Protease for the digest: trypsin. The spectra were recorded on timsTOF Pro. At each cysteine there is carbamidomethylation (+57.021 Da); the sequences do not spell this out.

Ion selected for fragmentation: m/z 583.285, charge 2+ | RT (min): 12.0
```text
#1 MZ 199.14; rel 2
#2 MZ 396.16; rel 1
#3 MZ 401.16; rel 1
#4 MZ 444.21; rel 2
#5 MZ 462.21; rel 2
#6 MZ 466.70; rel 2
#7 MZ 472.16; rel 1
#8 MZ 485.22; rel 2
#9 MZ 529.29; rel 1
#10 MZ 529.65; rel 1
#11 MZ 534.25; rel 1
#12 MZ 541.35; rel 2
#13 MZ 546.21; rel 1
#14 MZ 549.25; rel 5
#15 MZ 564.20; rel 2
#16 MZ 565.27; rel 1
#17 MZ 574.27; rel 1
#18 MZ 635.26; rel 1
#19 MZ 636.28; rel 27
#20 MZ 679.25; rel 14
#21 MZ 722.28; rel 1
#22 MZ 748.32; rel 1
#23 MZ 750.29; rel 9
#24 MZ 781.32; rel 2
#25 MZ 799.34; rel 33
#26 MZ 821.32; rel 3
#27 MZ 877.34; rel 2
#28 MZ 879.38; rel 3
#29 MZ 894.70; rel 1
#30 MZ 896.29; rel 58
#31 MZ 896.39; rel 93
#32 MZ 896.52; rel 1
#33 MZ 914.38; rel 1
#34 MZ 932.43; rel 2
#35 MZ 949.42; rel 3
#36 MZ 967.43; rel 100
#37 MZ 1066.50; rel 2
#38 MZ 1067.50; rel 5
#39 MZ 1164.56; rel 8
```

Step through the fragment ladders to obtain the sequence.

The 2+ precursor at m/z 583.285 corresponds to a neutral mass of 1164.555 Da.

y series, reading in from the C-terminus, initial value water plus a proton (19.018):
y 462.21: +443.19 = an unassigned stretch
y 549.25: +87.04 = S
y 636.28: +87.03 = S
y 799.34: +163.06 = Y
y 896.39: +97.05 = P
y 967.43: +71.04 = A
y 1066.50: +99.07 = V
From the final y ion to the whole peptide (MH+): 99.06 = V

Partial sequence: VVAPYSS{443.19}.

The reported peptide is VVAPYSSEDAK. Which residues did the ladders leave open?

EDAK weighs 443.202, for the gap of 443.19.
Calculated mass 1164.566 Da; observed 1164.555 Da.

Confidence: firm, 99%
Peaks accounted for: 444.21 y4-H2O+, 462.21 y4+, 549.25 y5+, 636.28 y6+, 679.25 PYSSED internal, 781.32 y7-H2O+, 799.34 y7+, 896.39 y8+, 949.42 y9-H2O+, 967.43 y9+, 1066.50 y10+